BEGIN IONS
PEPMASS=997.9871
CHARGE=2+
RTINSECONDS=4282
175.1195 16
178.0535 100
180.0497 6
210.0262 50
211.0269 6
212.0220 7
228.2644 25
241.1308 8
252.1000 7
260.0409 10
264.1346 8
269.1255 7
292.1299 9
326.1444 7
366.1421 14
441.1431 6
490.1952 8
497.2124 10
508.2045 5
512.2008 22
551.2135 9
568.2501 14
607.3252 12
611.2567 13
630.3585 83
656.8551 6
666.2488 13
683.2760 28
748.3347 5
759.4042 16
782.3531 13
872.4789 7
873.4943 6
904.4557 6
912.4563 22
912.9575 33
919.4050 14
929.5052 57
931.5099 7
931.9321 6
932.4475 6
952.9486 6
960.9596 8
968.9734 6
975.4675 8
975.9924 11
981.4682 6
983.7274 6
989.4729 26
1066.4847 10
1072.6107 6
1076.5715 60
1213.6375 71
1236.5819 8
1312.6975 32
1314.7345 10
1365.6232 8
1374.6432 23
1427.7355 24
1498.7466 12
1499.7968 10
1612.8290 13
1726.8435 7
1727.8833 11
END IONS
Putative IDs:
* [Carbamidomethyl]-NPNNADVHFGLEPSASIR (45%)
Measured neutral mass: 1993.960 Da
Annotation:
ion	m/z
y1	175.1195
y6	630.3585
y7	759.4042
y8	872.4789
y9	929.5052
y10	1076.5715
y11	1213.6375
y11²⁺	607.3252
y12	1312.6975
y12²⁺	656.8551
y13	1427.7355
y15	1612.8290
y16	1726.8435
y17²⁺	912.4563
b2	269.1255
b4	497.2124
b5	568.2501
b6	683.2760
b7	782.3531
b8	919.4050
b9	1066.4847
b11	1236.5819
b12	1365.6232
b2-NH3	252.1000
b3-NH3	366.1421
b6-NH3	666.2488
a2	241.1308
precursor-NH3²⁺	989.4729
internal-PNN	326.1444
y17²⁺ 13C	912.9575

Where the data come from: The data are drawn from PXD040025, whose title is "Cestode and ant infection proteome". Sampled organism(s): Temnothorax nylanderi. The proteins were cleaved with trypsin. Acquisition details: instrument Q Exactive HF, fragmentation HCD.